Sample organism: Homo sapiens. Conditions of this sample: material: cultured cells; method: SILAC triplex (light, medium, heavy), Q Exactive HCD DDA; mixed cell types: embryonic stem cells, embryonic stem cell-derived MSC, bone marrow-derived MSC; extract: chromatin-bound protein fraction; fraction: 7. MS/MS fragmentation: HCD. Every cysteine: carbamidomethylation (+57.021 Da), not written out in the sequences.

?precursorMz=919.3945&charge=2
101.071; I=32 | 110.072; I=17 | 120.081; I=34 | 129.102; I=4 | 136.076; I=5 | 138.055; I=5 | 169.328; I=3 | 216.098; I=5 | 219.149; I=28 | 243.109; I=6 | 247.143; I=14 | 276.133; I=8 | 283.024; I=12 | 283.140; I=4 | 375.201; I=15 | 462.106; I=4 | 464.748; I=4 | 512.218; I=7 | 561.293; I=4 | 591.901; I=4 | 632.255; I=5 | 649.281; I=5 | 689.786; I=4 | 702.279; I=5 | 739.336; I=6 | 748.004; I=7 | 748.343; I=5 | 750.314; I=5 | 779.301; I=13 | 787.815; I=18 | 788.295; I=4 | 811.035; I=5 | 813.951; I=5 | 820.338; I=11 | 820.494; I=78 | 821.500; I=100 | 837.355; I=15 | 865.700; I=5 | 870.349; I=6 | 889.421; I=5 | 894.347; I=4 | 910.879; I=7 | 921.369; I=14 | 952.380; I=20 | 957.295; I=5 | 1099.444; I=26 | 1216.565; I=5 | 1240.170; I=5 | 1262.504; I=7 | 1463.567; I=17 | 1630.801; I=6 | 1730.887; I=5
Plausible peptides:
- VFQSNYFDSTHNHQN | 0.99
PTMs: none
Monoisotopic mass: 1836.7816 Da
Intensity explained: 46%
Cleavages seen: 9 of 14
Taxon: Homo sapiens
Order taken from the database: V1-F2, S4-N5, N12-N15
Marked peaks: 120.081 = F immonium; 101.071 = Q immonium; 219.149 = a2; 1099.444 = y9; 952.380 = y8; 787.815 = y13-NH3(2+); 110.072 = H immonium; 837.355 = y7; 375.201 = b3; 247.143 = b2; 820.338 = y7-NH3; 276.133 = internal FQ; 512.218 = y4; 910.879 = precursor-NH3(2+); 1262.504 = y10; 739.336 = b6; 243.109 = y2-H2O; 632.255 = y5-NH3; 136.076 = Y immonium; 649.281 = y5; 750.314 = y6; 216.098 = internal QS